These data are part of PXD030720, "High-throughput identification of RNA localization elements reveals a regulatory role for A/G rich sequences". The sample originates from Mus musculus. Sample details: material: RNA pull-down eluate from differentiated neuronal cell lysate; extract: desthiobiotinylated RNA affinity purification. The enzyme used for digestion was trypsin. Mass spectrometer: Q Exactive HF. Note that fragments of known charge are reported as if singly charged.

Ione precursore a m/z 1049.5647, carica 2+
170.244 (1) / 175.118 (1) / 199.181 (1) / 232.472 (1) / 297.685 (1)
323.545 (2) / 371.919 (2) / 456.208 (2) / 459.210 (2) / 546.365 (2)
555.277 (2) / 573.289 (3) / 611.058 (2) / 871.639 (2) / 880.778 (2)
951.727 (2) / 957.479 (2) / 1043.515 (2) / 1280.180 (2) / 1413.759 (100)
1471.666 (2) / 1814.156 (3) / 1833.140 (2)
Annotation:
| m/z | ion |
|---|---|
| 175.118 | y1 +R |
| 1413.759 | y14 |
Possible identities: {"GMIARGVPGAIVNVSSQASQR": "55%"}